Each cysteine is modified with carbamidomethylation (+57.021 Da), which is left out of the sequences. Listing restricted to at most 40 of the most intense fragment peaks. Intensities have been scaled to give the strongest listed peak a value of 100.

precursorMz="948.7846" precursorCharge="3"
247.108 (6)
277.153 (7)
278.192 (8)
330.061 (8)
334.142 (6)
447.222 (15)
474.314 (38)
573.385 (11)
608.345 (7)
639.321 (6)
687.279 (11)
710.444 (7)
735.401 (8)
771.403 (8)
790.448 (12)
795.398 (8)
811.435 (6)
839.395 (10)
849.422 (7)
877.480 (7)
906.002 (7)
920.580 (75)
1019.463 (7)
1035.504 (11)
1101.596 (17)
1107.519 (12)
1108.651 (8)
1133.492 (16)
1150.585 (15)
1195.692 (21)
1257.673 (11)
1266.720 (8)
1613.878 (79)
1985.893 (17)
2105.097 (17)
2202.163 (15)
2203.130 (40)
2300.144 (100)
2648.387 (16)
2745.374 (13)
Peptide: IS[Phospho]YTPPES[Phospho]PVPSYASSTPLHVPVPR[Label:13C(6)] [50%]; alternatively ISYT[Phospho]PPES[Phospho]PVPSYASSTPLHVPVPR[Label:13C(6)] [40%]
Neutral mass: 2843.332 Da
Assignments for the leading candidate:
2300.14 → y21
1613.88 → y15
920.58 → y8
474.31 → y4
1195.69 → y11
2105.10 → y20-H3PO4
1101.60 → y21-H3PO4 2+
1133.49 → b10-H3PO4
2202.16 → y21-H3PO4
1150.59 → y21 2+
447.22 → b4-H3PO4
573.39 → y5
687.28 → internal PPES[Phospho]PV
278.19 → y2
1266.72 → y12
1108.65 → y10
710.44 → y6

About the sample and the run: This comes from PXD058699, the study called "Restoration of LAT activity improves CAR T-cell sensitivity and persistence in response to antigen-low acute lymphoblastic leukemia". Biological source: Homo sapiens. For digestion, trypsin was used. Tandem mass spectra were obtained on Q Exactive HF-X. Note that fragments of known charge are reported as if singly charged.